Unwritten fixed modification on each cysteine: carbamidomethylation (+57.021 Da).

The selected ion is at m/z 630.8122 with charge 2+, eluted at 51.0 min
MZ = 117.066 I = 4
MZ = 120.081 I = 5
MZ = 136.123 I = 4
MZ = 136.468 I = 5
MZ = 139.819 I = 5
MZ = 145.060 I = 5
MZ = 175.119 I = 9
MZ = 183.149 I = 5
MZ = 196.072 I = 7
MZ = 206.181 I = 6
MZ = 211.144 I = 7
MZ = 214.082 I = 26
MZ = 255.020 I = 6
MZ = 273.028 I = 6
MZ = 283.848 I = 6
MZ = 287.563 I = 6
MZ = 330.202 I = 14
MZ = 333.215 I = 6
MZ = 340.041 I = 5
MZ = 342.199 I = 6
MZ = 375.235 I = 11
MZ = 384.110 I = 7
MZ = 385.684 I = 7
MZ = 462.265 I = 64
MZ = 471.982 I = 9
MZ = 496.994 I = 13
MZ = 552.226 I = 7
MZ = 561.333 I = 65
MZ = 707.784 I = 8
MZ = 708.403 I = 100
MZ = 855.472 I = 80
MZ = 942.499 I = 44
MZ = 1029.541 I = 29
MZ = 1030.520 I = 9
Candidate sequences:
- GSSSSFFVSSIR (confidence 0.99)
Precursor error: -3.8 ppm | Bonds covered: 9 of 11 | Source protein: Coiled-coil domain-containing protein 158 (CCDC158, Q5M9N0) | Location: 24-35
Interpreted peaks: 117.066 (a2) | 120.081 (F immonium) | 145.060 (b2) | 175.119 (y1) | 214.082 (b3-H2O) | 375.235 (y3) | 462.265 (y4) | 561.333 (y5) | 708.403 (y6) | 855.472 (y7) | 942.499 (y8) | 1029.541 (y9)

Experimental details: This sample is of Homo sapiens origin. Acquired with HCD fragmentation.